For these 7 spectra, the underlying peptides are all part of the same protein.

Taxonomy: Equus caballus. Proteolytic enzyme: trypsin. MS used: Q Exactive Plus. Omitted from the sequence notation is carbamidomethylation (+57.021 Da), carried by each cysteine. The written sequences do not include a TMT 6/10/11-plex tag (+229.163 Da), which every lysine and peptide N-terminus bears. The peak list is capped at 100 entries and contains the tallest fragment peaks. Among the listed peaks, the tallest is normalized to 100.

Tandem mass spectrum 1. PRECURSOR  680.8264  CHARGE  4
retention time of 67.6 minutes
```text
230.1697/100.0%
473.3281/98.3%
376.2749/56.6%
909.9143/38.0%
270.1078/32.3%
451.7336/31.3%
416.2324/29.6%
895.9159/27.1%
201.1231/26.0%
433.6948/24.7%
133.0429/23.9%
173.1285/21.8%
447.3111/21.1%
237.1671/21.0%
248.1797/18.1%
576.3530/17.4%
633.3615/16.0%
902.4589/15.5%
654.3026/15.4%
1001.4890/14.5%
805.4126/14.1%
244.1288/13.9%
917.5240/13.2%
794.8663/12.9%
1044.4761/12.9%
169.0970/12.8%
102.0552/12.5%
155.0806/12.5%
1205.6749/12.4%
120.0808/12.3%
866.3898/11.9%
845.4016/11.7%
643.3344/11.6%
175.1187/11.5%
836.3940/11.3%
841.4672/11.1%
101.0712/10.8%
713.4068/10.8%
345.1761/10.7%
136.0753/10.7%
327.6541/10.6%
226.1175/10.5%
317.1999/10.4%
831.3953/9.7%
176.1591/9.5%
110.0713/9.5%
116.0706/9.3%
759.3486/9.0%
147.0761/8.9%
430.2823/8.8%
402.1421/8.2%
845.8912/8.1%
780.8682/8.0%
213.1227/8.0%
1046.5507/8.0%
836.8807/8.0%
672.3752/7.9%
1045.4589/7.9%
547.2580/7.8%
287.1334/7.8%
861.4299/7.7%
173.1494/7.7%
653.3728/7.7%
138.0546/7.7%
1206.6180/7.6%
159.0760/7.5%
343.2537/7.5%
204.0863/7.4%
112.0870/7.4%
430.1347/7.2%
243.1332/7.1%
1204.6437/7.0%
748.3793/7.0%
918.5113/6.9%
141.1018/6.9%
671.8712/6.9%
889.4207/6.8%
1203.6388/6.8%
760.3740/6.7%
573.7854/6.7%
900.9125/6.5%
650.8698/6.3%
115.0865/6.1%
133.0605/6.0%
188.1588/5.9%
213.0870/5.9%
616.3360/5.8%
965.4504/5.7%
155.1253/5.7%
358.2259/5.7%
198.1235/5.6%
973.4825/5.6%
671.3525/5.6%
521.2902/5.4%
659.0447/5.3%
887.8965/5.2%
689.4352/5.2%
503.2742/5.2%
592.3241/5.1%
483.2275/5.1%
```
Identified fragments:
| m/z | ion |
|---|---|
| 376.2749 | y1+ +K |
| 473.3281 | y2+ +P |
| 237.1671 | y2++ |
| 633.3615 | y3+ +C |
| 748.3793 | y4+ +D |
| 805.4126 | y5+ +G |
| 902.4589 | y6+ +P |
| 451.7336 | y6++ |
| 654.3026 | y16+++ |
| 1045.4589 | y17++ +E |
| 317.1999 | b1+ +S |
| 503.2742 | b2+ +W |
| 760.3740 | b4+ +QE |
| 889.4207 | b5+ +E |
| 573.7854 | b7++ +TR |
| 759.3486 | b11++ |
| 794.8663 | b12++ +A |
| 845.4016 | b13++ +T |
| 909.9143 | b14++ +E |
| 1044.4761 | b17++ +PGD |
| 616.3360 | y3-NH3+ |
| 836.3940 | b13-H2O++ |
| 836.8807 | b13-NH3++ |
| 900.9125 | b14-H2O++ |
| 861.4299 | a5+ |
| 270.1078 | int(PGD) |
| 430.1347 | int(PGDC) |
| 101.0712 | immonium Q |
| 102.0552 | immonium E |
| 112.0870 | immonium R-NH3 |
| 133.0429 | immonium C(cam) |
| 230.1697 | intact tag |
Proposed sequence: SWQEETRPGCGATEPGDCPK
Estimated probability: 0.99

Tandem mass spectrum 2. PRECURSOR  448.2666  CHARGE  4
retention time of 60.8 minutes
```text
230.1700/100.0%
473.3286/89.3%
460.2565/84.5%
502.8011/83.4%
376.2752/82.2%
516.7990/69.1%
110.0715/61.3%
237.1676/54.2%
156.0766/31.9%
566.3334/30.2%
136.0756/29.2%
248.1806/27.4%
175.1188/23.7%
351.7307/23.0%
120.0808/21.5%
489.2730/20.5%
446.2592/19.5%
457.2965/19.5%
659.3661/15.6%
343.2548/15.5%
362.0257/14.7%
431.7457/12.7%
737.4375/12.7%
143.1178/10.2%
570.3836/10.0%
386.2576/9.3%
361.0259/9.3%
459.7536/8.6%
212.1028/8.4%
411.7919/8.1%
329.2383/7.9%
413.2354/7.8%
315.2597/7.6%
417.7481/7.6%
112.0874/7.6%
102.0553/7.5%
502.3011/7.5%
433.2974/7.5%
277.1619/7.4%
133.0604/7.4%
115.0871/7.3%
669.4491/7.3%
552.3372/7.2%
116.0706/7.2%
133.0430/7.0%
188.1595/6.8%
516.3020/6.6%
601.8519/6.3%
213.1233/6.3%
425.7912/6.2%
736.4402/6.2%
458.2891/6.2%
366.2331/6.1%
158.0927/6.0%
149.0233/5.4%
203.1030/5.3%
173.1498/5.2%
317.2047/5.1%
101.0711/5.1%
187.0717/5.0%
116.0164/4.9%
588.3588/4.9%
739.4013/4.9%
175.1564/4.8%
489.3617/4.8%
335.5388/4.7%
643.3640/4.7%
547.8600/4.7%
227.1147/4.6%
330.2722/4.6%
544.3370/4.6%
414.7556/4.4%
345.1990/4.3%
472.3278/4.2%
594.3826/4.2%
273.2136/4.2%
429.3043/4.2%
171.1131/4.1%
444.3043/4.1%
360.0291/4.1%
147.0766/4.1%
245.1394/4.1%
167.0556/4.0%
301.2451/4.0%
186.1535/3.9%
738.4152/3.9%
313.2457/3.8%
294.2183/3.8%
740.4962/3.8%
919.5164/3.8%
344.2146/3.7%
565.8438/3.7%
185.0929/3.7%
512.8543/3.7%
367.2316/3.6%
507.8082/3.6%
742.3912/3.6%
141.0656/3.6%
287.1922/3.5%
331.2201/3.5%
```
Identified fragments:
| m/z | ion |
|---|---|
| 376.2752 | y1+ +K |
| 473.3286 | y2+ +P |
| 237.1676 | y2++ |
| 588.3588 | y3+ +D |
| 294.2183 | b1++ +K |
| 351.7307 | b2++ +D |
| 431.7457 | b3++ +C |
| 460.2565 | b4++ +G |
| 516.7990 | b5++ +I |
| 566.3334 | b6++ +V |
| 601.8519 | b7++ +A |
| 659.3661 | b8++ +D |
| 133.0430 | immonium C(cam) |
| 230.1700 | intact tag |
Proposed sequence: KDCGIVADPK
Estimated probability: 0.99

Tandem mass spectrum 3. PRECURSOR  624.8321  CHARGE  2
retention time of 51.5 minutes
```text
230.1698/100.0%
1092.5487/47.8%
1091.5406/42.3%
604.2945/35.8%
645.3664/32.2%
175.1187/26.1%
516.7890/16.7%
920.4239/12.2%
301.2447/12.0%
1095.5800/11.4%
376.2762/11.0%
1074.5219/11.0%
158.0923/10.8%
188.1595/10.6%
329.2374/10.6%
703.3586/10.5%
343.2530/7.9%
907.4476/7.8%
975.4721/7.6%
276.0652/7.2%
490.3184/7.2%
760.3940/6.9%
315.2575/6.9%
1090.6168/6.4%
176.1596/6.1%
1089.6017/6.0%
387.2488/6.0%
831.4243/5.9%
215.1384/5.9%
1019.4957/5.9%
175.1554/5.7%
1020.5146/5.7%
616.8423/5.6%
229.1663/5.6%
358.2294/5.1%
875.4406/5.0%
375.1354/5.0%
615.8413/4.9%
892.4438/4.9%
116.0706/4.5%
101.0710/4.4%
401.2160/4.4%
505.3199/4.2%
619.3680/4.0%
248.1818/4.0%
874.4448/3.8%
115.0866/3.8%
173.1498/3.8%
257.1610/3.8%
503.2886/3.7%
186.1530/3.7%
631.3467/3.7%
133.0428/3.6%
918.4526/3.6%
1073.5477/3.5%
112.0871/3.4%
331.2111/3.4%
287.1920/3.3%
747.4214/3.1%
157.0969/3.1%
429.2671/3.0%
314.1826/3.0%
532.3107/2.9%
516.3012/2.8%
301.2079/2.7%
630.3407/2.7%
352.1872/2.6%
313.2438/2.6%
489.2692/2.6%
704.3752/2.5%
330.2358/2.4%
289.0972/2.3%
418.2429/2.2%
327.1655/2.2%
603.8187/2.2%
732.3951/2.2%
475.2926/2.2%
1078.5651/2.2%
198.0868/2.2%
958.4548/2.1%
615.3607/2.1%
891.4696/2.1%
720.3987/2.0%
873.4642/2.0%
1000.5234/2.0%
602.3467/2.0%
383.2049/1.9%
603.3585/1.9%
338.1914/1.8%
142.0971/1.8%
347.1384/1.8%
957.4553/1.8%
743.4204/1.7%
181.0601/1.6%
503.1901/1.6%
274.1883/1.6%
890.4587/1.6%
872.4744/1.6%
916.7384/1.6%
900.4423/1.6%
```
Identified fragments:
| m/z | ion |
|---|---|
| 175.1187 | y1+ +R |
| 274.1883 | y2+ +V |
| 331.2111 | y3+ +G |
| 418.2429 | y4+ +S |
| 645.3664 | y6+ +VQ |
| 760.3940 | y7+ +D |
| 920.4239 | y8+ +C |
| 329.2374 | b1+ +V |
| 489.2692 | b2+ +C |
| 604.2945 | b3+ +D |
| 703.3586 | b4+ +V |
| 831.4243 | b5+ +Q |
| 918.4526 | b6+ +S |
| 975.4721 | b7+ +G |
| 158.0923 | y1-NH3+ |
| 257.1610 | y2-NH3+ |
| 314.1826 | y3-NH3+ |
| 401.2160 | y4-NH3+ |
| 900.4423 | b6-H2O+ |
| 957.4553 | b7-H2O+ |
| 958.4548 | b7-NH3+ |
| 301.2447 | a1+ |
| 890.4587 | a6+ |
| 375.1354 | int(CDV) |
| 503.1901 | int(CDVQ) |
| 101.0710 | immonium Q |
| 112.0871 | immonium R-NH3 |
| 133.0428 | immonium C(cam) |
| 230.1698 | intact tag |
Proposed sequence: VCDVQSGVR
Estimated probability: 0.99

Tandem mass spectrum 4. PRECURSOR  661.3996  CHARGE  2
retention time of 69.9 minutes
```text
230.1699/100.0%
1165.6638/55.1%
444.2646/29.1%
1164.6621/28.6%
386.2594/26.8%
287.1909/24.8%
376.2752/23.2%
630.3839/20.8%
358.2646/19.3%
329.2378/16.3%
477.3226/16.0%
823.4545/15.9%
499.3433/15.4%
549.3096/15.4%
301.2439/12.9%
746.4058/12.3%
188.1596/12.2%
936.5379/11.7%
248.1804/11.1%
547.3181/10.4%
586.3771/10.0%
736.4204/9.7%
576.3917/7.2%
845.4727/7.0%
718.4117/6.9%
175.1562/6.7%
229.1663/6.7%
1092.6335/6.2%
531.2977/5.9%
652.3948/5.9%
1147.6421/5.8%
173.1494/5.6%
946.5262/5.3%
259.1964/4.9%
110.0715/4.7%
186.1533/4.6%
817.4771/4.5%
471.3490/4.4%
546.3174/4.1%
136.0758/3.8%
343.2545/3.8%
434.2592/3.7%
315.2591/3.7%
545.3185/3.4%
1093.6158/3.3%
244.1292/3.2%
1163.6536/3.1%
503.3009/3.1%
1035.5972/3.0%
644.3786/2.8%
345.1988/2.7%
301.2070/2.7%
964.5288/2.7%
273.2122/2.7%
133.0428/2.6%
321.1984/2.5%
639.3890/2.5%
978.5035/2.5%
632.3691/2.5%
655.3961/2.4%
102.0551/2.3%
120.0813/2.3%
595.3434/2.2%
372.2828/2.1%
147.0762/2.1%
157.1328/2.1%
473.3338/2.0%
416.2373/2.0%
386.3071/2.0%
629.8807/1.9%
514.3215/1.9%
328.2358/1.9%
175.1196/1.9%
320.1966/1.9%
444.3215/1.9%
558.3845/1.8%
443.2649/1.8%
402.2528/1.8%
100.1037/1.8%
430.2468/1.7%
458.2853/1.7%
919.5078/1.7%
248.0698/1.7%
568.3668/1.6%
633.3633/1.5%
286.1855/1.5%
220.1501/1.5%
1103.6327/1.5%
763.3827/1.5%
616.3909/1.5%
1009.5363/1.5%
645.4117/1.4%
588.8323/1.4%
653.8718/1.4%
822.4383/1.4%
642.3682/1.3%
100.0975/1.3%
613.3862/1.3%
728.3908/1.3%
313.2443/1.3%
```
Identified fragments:
| m/z | ion |
|---|---|
| 376.2752 | y1+ +K |
| 477.3226 | y2+ +T |
| 576.3917 | y3+ +V |
| 736.4204 | y4+ +C |
| 823.4545 | y5+ +S |
| 936.5379 | y6+ +L |
| 1035.5972 | y7+ +V |
| 287.1909 | b1+ +G |
| 386.2594 | b2+ +V |
| 499.3433 | b3+ +L |
| 586.3771 | b4+ +S |
| 746.4058 | b5+ +C |
| 845.4727 | b6+ +V |
| 946.5262 | b7+ +T |
| 558.3845 | y3-H2O+ |
| 718.4117 | y4-H2O+ |
| 919.5078 | y6-NH3+ |
| 568.3668 | b4-H2O+ |
| 728.3908 | b5-H2O+ |
| 259.1964 | a1+ |
| 358.2646 | a2+ |
| 471.3490 | a3+ |
| 817.4771 | a6+ |
| 652.3948 | precursor-H2O++ |
| 133.0428 | immonium C(cam) |
| 230.1699 | intact tag |
Proposed sequence: GVLSCVTK
Estimated probability: 0.99

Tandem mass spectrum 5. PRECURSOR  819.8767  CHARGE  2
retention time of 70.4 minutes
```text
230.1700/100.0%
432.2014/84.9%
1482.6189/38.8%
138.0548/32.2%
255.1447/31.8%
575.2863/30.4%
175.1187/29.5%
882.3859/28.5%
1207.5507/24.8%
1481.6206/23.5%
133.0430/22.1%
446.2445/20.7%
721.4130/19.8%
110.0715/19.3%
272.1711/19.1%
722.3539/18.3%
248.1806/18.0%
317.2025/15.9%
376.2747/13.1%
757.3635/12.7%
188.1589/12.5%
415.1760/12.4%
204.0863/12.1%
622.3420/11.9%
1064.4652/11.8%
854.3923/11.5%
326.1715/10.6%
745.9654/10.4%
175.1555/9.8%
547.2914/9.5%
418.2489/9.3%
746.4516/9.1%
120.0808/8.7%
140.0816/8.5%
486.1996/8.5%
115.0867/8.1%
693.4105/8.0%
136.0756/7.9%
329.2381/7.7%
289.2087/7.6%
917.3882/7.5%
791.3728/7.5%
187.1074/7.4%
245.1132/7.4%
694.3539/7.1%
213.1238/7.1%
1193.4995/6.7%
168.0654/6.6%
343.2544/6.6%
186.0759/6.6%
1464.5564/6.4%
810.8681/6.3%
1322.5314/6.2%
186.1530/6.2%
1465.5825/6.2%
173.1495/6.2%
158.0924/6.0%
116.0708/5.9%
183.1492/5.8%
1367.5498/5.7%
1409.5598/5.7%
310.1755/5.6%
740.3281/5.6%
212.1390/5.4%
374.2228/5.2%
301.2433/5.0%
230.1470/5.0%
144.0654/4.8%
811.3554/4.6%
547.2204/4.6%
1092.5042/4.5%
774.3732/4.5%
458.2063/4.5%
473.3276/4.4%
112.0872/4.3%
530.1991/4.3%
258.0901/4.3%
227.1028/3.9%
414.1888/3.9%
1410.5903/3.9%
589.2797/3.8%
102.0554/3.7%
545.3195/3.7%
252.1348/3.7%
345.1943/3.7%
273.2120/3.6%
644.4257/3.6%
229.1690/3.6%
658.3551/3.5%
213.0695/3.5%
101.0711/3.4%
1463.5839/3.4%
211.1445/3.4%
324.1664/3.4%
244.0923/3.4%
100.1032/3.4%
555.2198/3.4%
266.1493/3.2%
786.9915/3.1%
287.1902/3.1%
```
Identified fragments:
| m/z | ion |
|---|---|
| 175.1187 | y1+ +R |
| 272.1711 | y2+ +P |
| 432.2014 | y3+ +C |
| 757.3635 | y6+ +PLD |
| 917.3882 | y7+ +C |
| 1064.4652 | y8+ +F |
| 1193.4995 | y9+ +E |
| 1322.5314 | y10+ +E |
| 317.2025 | b1+ +S |
| 446.2445 | b2+ +E |
| 575.2863 | b3+ +E |
| 722.3539 | b4+ +F |
| 882.3859 | b5+ +C |
| 1207.5507 | b8+ +PLD |
| 158.0924 | y1-NH3+ |
| 255.1447 | y2-NH3+ |
| 414.1888 | y3-H2O+ |
| 415.1760 | y3-NH3+ |
| 530.1991 | y4-NH3+ |
| 289.2087 | a1+ |
| 418.2489 | a2+ |
| 547.2914 | a3+ |
| 854.3923 | a5+ |
| 810.8681 | precursor-H2O++ |
| 811.3554 | precursor-NH3++ |
| 326.1715 | int(PLD) |
| 486.1996 | int(CPLD) |
| 102.0554 | immonium E |
| 112.0872 | immonium R-NH3 |
| 120.0808 | immonium F |
| 133.0430 | immonium C(cam) |
| 230.1700 | intact tag |
Proposed sequence: SEEFCPLDCPR
Estimated probability: 0.99

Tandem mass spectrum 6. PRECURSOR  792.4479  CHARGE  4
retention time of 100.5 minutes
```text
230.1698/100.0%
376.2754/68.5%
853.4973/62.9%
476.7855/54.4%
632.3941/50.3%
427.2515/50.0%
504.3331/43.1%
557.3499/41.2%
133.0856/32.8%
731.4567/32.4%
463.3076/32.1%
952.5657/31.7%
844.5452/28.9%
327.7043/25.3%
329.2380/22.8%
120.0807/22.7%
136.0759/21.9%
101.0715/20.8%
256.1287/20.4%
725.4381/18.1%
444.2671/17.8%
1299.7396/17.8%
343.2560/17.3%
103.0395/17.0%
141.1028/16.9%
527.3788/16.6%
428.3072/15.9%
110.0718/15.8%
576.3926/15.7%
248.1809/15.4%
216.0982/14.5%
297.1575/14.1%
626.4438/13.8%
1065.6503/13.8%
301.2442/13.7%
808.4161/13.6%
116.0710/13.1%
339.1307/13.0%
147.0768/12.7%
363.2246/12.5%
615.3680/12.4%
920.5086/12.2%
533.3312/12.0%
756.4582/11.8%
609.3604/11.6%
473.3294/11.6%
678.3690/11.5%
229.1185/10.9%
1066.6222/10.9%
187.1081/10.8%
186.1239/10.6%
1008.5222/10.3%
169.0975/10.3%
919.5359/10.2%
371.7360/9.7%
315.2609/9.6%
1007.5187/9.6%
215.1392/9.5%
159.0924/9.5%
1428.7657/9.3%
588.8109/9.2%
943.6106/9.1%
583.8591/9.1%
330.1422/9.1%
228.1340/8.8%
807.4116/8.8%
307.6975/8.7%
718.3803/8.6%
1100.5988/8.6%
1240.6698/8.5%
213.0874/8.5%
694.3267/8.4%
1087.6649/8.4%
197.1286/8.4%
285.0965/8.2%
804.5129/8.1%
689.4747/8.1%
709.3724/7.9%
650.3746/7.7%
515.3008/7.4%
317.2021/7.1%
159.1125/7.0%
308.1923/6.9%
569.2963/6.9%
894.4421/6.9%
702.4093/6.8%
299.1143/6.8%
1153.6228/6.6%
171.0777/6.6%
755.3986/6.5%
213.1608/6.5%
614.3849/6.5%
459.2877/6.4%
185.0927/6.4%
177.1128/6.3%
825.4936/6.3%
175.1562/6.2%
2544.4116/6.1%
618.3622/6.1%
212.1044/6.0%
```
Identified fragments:
| m/z | ion |
|---|---|
| 376.2754 | y1+ +K |
| 504.3331 | y2+ +Q |
| 632.3941 | y3+ +Q |
| 731.4567 | y4+ +V |
| 844.5452 | y5+ +L |
| 943.6106 | y6+ +V |
| 1087.6649 | y8+ +GS |
| 1299.7396 | y10+ +PD |
| 650.3746 | y10++ |
| 329.2380 | b1+ +V |
| 444.2671 | b2+ +D |
| 557.3499 | b3+ +L |
| 725.4381 | b5+ +PA |
| 853.4973 | b6+ +Q |
| 952.5657 | b7+ +V |
| 1065.6503 | b8+ +L |
| 614.3849 | y3-H2O+ |
| 615.3680 | y3-NH3+ |
| 301.2442 | a1+ |
| 297.1575 | int(PAQ) |
| 330.1422 | int(SQN) |
| 569.2963 | int(PDGSVL) |
| 101.0715 | immonium Q |
| 230.1698 | intact tag |
Proposed sequence: VDLPAQVLTSVSVSQNPDGSVLVQQK
Estimated probability: 0.99

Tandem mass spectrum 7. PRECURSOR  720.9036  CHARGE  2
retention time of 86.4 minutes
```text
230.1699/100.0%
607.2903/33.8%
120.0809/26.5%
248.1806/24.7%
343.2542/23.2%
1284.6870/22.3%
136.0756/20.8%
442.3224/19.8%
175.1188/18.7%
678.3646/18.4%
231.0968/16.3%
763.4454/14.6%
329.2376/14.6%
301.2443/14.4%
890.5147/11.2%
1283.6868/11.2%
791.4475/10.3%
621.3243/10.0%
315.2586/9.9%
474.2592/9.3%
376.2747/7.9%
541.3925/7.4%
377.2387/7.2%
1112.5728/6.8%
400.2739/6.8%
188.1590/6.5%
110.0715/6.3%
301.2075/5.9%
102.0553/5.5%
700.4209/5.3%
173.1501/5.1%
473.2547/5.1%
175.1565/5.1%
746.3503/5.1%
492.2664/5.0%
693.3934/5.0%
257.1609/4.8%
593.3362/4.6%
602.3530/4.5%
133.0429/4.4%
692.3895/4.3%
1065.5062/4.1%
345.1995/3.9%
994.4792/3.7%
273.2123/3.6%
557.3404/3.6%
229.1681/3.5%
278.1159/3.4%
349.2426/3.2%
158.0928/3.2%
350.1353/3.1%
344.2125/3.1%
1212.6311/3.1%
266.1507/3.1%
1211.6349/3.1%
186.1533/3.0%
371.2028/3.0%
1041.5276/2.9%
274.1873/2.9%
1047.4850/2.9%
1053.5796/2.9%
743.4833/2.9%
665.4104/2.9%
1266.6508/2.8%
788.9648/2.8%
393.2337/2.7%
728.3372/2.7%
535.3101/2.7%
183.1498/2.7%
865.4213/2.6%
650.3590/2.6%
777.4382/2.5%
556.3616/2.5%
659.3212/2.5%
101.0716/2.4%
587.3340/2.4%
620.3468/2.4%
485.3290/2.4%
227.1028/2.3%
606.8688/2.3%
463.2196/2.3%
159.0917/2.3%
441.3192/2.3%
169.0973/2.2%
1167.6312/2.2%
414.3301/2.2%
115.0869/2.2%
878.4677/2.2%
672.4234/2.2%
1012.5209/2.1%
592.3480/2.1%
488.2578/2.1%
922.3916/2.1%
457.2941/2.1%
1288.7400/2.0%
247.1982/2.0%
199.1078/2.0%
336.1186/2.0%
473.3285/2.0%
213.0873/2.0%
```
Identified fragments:
| m/z | ion |
|---|---|
| 175.1188 | y1+ +R |
| 274.1873 | y2+ +V |
| 650.3590 | y5+ +VYN |
| 763.4454 | y6+ +L |
| 878.4677 | y7+ +D |
| 1041.5276 | y8+ +Y |
| 1112.5728 | y9+ +A |
| 329.2376 | b1+ +V |
| 400.2739 | b2+ +A |
| 678.3646 | b4+ +YD |
| 791.4475 | b5+ +L |
| 890.5147 | b6+ +V |
| 1053.5796 | b7+ +Y |
| 1167.6312 | b8+ +N |
| 158.0928 | y1-NH3+ |
| 257.1609 | y2-NH3+ |
| 371.2028 | y3-NH3+ |
| 301.2443 | a1+ |
| 350.1353 | int(AYD) |
| 463.2196 | int(AYDL) |
| 136.0756 | immonium Y |
| 230.1699 | intact tag |
Proposed sequence: VAYDLVYNVR
Estimated probability: 0.99

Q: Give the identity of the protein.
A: Fc gamma binding protein (FCGBP, A0A3Q2I7S8).